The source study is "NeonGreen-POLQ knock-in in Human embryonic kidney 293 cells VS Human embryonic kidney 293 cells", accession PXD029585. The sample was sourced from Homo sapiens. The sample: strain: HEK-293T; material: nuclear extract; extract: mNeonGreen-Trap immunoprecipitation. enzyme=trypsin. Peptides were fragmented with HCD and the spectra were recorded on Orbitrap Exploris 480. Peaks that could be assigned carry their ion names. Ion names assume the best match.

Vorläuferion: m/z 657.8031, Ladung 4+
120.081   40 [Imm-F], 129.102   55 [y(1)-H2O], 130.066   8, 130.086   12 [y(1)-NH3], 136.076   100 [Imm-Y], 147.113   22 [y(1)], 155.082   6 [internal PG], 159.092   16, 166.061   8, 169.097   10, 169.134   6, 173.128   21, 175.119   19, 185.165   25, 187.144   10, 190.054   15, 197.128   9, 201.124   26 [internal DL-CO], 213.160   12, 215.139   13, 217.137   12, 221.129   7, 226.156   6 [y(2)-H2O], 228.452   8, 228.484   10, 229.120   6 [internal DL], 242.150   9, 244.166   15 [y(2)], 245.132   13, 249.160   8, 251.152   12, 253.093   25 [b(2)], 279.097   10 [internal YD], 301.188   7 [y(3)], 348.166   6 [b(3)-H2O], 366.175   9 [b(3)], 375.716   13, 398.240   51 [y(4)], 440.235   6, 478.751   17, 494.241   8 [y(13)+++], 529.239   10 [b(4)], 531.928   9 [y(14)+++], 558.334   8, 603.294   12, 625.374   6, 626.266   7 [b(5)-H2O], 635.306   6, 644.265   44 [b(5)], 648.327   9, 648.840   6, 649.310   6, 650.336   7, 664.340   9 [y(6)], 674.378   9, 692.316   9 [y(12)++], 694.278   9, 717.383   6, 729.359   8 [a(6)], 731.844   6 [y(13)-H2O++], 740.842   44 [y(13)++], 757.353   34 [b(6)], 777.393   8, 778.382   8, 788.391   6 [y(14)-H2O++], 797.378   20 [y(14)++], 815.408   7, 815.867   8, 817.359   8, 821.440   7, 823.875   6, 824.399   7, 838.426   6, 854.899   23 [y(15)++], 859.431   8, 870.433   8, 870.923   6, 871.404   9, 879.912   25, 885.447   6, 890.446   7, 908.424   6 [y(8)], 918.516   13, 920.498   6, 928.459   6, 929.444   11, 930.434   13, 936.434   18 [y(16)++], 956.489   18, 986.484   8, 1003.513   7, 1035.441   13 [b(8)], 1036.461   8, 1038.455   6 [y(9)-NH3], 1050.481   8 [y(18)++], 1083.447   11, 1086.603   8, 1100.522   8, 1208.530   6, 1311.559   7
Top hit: HDLYDIYDLPDRGFEDHEPGPK
Confidence in the match: high
Next best: none found
Modifications: none; Calculated mass: 2627.1928 Da; Source protein: Zinc finger CCCH domain-containing protein 10 (ZC3H10, Q96K80); Location: 187-208